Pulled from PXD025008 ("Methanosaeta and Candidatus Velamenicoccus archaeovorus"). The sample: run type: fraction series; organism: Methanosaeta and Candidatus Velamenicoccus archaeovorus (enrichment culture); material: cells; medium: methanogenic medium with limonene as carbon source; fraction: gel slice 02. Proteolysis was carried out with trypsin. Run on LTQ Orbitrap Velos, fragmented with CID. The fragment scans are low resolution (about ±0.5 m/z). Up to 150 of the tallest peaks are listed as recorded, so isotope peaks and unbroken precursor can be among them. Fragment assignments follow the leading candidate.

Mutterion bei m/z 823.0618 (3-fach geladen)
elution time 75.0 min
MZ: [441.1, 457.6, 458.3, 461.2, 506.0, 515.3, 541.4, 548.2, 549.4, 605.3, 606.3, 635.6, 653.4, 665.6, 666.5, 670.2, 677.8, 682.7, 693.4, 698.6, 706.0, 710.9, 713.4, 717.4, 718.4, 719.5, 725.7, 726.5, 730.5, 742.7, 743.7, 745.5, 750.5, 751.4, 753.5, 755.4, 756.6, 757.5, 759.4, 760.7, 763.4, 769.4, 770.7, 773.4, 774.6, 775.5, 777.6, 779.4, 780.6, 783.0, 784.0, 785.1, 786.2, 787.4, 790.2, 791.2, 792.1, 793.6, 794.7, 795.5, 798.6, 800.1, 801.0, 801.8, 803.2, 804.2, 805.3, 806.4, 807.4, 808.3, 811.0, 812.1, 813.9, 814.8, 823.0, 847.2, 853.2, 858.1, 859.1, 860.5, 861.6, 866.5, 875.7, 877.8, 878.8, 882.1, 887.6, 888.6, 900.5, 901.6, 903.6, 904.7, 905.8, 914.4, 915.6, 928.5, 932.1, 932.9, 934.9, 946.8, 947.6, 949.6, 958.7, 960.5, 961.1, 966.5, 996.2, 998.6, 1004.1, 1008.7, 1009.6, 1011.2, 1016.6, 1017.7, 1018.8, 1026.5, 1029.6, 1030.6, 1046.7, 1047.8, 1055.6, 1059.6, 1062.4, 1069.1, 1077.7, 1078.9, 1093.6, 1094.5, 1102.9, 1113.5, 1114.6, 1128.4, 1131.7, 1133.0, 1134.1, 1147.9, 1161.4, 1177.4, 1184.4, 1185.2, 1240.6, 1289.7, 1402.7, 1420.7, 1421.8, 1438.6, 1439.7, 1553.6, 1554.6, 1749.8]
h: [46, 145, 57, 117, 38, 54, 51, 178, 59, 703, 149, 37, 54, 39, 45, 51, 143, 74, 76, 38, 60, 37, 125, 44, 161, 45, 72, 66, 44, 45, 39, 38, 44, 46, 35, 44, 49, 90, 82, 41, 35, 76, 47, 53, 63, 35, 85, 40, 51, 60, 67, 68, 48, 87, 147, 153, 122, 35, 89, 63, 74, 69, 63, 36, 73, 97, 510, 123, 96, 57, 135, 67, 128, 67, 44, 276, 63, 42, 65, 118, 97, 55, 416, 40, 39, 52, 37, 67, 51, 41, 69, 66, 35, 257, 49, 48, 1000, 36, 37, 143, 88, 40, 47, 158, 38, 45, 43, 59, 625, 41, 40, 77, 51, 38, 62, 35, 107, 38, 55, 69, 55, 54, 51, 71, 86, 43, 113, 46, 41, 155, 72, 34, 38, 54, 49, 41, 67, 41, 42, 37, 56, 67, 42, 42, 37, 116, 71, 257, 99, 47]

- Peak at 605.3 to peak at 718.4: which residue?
  Spacing 113.1 -> leucine or isoleucine (L/I), residue mass 113.1.

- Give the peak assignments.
  m/z 457.6: y8 2+
m/z 461.2: b4
m/z 548.2: y4
m/z 605.3: y5
m/z 606.3: y5 13C
m/z 677.8: y12 2+
m/z 718.4: y6
m/z 719.5: y6 13C
m/z 751.4: y13 2+
m/z 777.6: b13 2+
m/z 875.7: b15 2+
m/z 914.4: y8
m/z 915.6: y8 13C
m/z 932.1: b16 2+
m/z 960.5: b17 2+
m/z 966.5: b8
m/z 1004.1: y17 2+
m/z 1029.6: y9
m/z 1030.6: y9 13C
m/z 1077.7: y18 2+
m/z 1113.5: b9
m/z 1114.6: b9 13C
m/z 1438.6: b12
m/z 1439.7: b12 13C
m/z 1553.6: b13
m/z 1554.6: b13 13C
m/z 1749.8: b15

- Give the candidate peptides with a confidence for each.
  EAIFPFNM(ox)FPEVDPVLGPEM(ox)R [firm, 99%]